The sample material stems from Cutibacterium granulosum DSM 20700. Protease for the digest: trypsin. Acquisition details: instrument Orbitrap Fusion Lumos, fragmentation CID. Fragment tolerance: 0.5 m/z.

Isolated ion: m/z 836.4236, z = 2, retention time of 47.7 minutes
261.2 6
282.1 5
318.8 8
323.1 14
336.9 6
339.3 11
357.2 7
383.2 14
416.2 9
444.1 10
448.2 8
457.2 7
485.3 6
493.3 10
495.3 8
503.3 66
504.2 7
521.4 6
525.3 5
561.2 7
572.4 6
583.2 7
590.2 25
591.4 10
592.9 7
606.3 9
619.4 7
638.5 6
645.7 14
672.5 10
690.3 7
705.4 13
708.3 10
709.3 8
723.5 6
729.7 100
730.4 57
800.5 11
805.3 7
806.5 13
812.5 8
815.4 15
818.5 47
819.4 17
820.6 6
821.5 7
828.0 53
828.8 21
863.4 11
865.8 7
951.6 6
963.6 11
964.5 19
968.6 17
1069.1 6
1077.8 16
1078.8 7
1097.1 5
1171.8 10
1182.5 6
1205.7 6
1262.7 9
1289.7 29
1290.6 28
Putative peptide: LTPAPDNPGTFLGM[+15.9949]PK
How sure: high, 99%
Alternatives: none
Calculated monoisotopic mass: 1670.8338 Da; Bond coverage: 9 of 15; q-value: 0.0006; Measured neutral mass: 1670.833 Da; Residues the ladder does not order: L1-T2, P3-A4, P5-D6, G13-K16
Peak assignments: 729.7 -> y14++ | 1289.7 -> y12+ | 1290.6 -> y12+ M+1 | 964.5 -> b10+ | 1077.8 -> y10+ | 645.7 -> y12++ | 383.2 -> b4+ | 806.5 -> b8+ | 963.6 -> y9+ | 863.4 -> b9+ | 708.3 -> y6+ | 448.2 -> y4+ | 690.3 -> y6-H2O+ | 1078.8 -> y10+ M+1 | 561.2 -> y5+